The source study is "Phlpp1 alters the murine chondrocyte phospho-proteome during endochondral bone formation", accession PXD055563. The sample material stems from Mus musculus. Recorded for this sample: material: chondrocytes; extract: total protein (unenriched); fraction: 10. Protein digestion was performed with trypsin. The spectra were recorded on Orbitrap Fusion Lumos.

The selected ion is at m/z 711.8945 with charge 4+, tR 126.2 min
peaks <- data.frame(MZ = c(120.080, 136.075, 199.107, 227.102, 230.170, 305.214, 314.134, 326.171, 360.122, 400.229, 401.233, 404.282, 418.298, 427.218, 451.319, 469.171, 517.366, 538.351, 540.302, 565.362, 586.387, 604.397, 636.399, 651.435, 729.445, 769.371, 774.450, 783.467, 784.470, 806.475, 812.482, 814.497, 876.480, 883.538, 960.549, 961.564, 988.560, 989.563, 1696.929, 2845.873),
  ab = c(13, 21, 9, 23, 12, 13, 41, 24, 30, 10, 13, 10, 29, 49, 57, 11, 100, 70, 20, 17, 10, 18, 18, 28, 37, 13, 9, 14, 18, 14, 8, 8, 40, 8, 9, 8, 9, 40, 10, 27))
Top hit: [+304.2071]-LVPDM[+15.9949]IPEVVSEQVSSYLSK[+304.2071]
Assignment confidence: confident
Monoisotopic mass: 2843.5487 Da | Precursor mass error: +0.1 ppm | Explained intensity: 60% | Bond coverage: 10 of 19 | From protein: Cytosolic non-specific dipeptidase (Cndp2, Q9D1A2) | Position in protein: 344-363 | Observed mass: 2843.549 Da
Peaks accounted for: 136.08: Y immonium, 199.11: int. PE-CO, 227.10: int. PE, 305.21: tag ion, 326.17: int. PEV, 360.12: int. PDM[+15.9949], 418.30: b1, 451.32: y1, 517.37: b2, 538.35: y2, 651.44: y3, 729.45: b4, 812.48: b5-CH4SO, 814.50: y4, 876.48: b5, 961.56: a6, 988.56: y6, 989.56: b6